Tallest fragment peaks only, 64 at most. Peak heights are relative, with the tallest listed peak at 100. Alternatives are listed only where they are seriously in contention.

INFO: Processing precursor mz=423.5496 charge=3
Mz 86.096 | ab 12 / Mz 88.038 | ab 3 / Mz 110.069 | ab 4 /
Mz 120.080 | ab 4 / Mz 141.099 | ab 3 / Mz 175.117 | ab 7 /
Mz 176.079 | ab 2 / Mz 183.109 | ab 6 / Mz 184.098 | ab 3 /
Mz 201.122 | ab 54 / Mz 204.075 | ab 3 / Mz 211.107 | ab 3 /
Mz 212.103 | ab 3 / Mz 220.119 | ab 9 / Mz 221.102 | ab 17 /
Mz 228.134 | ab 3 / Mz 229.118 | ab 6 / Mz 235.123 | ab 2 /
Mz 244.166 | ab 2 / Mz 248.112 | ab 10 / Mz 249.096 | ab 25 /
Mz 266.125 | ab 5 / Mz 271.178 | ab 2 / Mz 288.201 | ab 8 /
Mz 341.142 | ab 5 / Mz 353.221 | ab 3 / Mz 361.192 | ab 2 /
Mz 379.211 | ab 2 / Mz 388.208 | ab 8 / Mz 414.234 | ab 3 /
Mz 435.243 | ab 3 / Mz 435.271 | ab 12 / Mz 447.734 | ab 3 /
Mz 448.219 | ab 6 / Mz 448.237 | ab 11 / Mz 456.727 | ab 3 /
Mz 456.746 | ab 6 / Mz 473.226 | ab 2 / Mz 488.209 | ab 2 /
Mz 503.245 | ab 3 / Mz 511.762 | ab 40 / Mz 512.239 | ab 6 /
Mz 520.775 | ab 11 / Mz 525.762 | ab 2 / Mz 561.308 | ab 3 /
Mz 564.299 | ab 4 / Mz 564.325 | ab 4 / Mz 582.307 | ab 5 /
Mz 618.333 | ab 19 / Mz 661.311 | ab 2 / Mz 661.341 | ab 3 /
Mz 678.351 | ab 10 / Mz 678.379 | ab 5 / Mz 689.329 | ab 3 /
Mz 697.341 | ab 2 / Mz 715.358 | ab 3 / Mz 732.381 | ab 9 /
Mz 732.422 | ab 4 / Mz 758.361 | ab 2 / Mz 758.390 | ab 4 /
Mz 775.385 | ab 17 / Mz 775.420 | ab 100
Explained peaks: L/I immonium at 86.096, a1 at 88.038, H immonium at 110.069, F immonium at 120.080, y1 at 175.117, a2 at 201.122, b2-18 at 211.107, internal PN at 212.103, b2 at 229.118, internal QH at 266.125, y2-17 at 271.178, y2 at 288.201, internal PNE at 341.142, y6-18^2 at 379.211, y6^2 at 388.208, y3 at 435.271, y7-18^2 at 447.734, y7-17^2 at 448.219, y7^2 at 456.746, y8-18^2 at 511.762, y8^2 at 520.775, y4 at 564.325, y5-17 at 661.341, y5 at 678.351, y6-17 at 758.390, y6 at 775.420
Top hit: DLQHPNEFIR, probability 99%
Precursor error: -3.1 ppm
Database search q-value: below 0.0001
From protein: Coatomer subunit beta (COPB1, P53618)
Location: 108-117
Order taken from the database: D1-L2

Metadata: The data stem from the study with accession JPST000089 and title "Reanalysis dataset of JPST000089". Derived from Homo sapiens. Experimental condition: strain: TIG-120; material: dermal fibroblast cells. Proteins were digested with trypsin. Instrument | TripleTOF 5600.